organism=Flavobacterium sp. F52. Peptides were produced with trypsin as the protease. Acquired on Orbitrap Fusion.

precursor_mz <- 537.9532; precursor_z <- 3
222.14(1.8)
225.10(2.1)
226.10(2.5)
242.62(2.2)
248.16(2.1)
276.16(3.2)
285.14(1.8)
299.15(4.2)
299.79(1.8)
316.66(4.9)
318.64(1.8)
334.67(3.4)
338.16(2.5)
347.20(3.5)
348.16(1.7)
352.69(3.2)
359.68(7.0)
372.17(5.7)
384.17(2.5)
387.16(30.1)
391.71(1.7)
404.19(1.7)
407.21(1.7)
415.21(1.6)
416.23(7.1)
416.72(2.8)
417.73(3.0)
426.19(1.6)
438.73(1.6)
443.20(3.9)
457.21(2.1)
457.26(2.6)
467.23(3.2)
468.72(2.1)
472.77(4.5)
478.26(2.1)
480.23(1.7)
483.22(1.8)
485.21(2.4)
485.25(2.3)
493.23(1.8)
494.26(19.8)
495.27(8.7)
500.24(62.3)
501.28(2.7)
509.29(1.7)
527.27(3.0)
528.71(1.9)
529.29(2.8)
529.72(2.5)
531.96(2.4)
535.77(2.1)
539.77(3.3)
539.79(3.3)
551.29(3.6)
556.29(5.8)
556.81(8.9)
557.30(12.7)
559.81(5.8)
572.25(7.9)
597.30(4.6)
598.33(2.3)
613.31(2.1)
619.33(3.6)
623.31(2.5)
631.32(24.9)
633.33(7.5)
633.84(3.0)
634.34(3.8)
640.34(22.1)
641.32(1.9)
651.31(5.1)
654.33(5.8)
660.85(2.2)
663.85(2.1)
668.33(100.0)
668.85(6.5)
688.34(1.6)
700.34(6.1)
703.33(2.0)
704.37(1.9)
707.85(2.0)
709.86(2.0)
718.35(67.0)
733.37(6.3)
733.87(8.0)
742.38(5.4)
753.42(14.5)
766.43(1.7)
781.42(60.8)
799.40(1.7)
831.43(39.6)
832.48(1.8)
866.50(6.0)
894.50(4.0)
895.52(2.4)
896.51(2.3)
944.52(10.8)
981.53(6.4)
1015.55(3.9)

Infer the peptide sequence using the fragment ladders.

Taking the precursor at m/z 537.9532 with its charge of 3+, we get a neutral mass of 1610.838 Da.

The y series is read from the C-terminus and starts from water plus a proton (19.018):
y2 276.16: +257.14 = a gap that could be E + K, or R + T
y3 347.20: +71.04 = A
y4 494.26: +147.06 = F
y5 631.32: +137.06 = H
y6 718.35: +87.03 = S
y7 831.43: +113.08 = L/I
y8 944.52: +113.09 = L/I
y9 1015.55: +71.03 = A
The gap from the last y ion to the whole peptide (MH+) is 596.30, which corresponds to a gap (residues unknown)

The b series is read from the N-terminus and starts from a proton (1.007):
b? 387.16: +386.15 = a gap (residues unknown)
b? 500.24: +113.08 = L/I
b? 597.30: +97.06 = P
b? 668.33: +71.03 = A
b? 781.42: +113.09 = L/I
b? 894.50: +113.08 = L/I
b? 981.53: +87.03 = S

From these steps alone: {386.15}LPALLSHFA{257.14}. Mass does not tell L from I, so L stands for either.

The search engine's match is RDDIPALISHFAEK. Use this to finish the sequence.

386.15 = RDD (calculated 386.155)
257.14 = EK (calculated 257.138)
The whole peptide comes to 1610.842 Da, against 1610.838 measured.

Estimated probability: 99%
Annotation: 276.16 -> y2 +EK, 347.20 -> y3 +A, 494.26 -> y4 +F, 631.32 -> y5 +H, 718.35 -> y6 +S, 359.68 -> y6++, 831.43 -> y7 +I, 416.23 -> y7++, 944.52 -> y8 +L, 472.77 -> y8++, 1015.55 -> y9 +A, 556.81 -> y10++ +P, 387.16 -> b3 +RDD, 500.24 -> b4 +I, 597.30 -> b5 +P, 299.15 -> b5++, 668.33 -> b6 +A, 334.67 -> b6++, 781.42 -> b7 +L, 894.50 -> b8 +I, 981.53 -> b9 +S, 559.81 -> b10++ +H, 633.33 -> b11++ +F, 668.85 -> b12++ +A, 733.37 -> b13++ +E, 613.31 -> y5-H2O, 700.34 -> y6-H2O, 407.21 -> y7-H2O++, 483.22 -> b4-NH3, 651.31 -> b6-NH3, 551.29 -> b10-NH3++, 640.34 -> a6, 753.42 -> a7, 866.50 -> a8, 531.96 -> precursor-H2O+++, 348.16 -> int(FAE), 372.17 -> int(SHF), 443.20 -> int(SHFA), 485.21 -> int(HFAE), 485.25 -> int(ISHF), 733.87 -> b13++ iso1